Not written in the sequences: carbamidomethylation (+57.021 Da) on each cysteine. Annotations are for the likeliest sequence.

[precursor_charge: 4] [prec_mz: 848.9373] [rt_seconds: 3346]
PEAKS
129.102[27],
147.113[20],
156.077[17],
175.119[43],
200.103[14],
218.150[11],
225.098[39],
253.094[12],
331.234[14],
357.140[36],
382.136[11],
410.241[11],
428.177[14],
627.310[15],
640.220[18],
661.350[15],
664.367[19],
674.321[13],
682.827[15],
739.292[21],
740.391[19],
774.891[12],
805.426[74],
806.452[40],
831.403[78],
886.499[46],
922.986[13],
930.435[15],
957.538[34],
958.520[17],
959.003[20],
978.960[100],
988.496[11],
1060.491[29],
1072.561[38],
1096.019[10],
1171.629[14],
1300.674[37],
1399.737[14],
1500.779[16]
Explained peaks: y1 = 147.113 | y2 = 218.150 | y3 = 331.234 | y6 = 661.350 | y8 = 886.499 | y9 = 957.538 | y10 = 1072.561 | y11 = 1171.629 | y12 = 1300.674 | y13 = 1399.737 | y14 = 1500.779 | y18++ = 922.986 | b2 = 253.094 | b3 = 382.136 | b5 = 640.220 | b6 = 739.292 | b12++ = 682.827 | b14++ = 774.891 | y1-H2O = 129.102 | b12-NH3++ = 674.321 | b19-H2O++ = 988.496 | a2 = 225.098 | internal QA = 200.103
Assignment: N[Deamidated]HEEEVKGLQAQIASSGLTVEVDAPKSQDLAK, probability 99%
Theoretical neutral mass: 3391.7107 Da; Bonds covered: 17 of 31; Source protein: Keratin, type I cytoskeletal 18 (KRT18, P05783); Residues: 216-247

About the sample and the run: Organism: Homo sapiens. The sample: clinical group: histologically normal; time: fetal; material: ovary; extract: basic reversed-phase peptide fractionation; method: basic reversed-phase fractionation, LTQ Orbitrap Elite; fraction: 10. The protein sample was treated with trypsin for digestion. Fragmentation type: HCD.